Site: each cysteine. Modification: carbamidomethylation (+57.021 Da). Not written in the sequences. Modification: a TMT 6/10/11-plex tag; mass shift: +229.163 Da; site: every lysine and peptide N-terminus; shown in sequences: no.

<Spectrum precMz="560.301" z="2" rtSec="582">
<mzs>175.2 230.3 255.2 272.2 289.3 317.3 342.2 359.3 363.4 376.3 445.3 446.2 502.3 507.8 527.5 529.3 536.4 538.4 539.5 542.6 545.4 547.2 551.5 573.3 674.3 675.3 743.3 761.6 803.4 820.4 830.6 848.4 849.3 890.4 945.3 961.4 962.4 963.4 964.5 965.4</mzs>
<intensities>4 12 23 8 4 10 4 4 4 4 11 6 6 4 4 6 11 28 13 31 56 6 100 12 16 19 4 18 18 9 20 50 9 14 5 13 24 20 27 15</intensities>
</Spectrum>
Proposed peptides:
1. SQGATSSPR (confident, 99%)
PTMs: only the fixed ones | Molecular formula: C42[13C]4H79N14[15N]O17 | Share of listed intensity explained: 50% | Bonds covered: 8 of 8 | From protein: Zinc finger protein 414 (Znf414, Q9DCK4) | Protein's organism: Mus musculus | Observed mass: 1118.587 Da
Fragment matches: 175.2 = y1; 255.2 = y2-NH3; 272.2 = y2; 289.3 = a1; 317.3 = b1; 342.2 = y3-NH3; 359.3 = y3; 445.3 = b2; 502.3 = b3; 529.3 = y5-H2O; 547.2 = y5; 551.5 = parent-H2O(2+); 573.3 = b4; 674.3 = b5; 675.3 = y7; 743.3 = b6-H2O; 803.4 = y8; 820.4 = a7; 848.4 = b7; 849.3 = b7+i; 945.3 = b8

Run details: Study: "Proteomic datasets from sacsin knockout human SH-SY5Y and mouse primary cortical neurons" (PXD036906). Origin (species): Mus musculus. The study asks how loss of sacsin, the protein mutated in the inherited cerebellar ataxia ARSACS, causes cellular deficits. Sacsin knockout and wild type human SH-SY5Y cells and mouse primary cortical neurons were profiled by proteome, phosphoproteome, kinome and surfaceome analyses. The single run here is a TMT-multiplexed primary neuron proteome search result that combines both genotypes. The digest was prepared with trypsin. MS/MS fragmentation: CID. Fragments were measured at unit resolution, so match them within 0.5 m/z.